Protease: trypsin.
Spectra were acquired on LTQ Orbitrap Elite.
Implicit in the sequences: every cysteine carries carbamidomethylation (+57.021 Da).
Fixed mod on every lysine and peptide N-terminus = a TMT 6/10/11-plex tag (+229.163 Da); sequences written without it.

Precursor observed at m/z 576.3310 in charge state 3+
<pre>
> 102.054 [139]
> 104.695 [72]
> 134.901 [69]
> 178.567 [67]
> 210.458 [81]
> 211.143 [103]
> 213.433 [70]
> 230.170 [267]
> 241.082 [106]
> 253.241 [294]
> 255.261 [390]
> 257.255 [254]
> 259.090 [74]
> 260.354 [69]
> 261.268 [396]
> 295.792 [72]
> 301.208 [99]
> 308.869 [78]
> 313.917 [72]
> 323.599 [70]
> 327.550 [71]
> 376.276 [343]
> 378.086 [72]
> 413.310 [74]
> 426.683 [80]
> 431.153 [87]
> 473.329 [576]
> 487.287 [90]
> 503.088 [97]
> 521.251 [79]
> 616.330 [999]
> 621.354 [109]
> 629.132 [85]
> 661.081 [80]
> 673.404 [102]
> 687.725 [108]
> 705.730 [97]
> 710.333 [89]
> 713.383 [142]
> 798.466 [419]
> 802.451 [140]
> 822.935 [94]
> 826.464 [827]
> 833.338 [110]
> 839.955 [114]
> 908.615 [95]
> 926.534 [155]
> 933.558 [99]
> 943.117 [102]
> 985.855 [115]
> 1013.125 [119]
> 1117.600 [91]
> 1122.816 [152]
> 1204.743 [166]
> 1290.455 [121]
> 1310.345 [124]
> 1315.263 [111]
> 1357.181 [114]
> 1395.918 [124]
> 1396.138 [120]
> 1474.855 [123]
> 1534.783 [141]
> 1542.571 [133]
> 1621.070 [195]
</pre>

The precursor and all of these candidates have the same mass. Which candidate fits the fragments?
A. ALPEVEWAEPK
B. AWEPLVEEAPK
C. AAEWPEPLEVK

B: AWEPLVEEAPK. The counts of b and y ions that match are 4 for A, 9 for B and 2 for C.

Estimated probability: 0.99
Assigned peaks:
  102.054 immonium E
  230.170 tag ion
  301.208 b1
  376.276 y1
  473.329 y2
  487.287 b2
  616.330 b3
  673.404 y4
  713.383 b4
  802.451 y5
  826.464 b5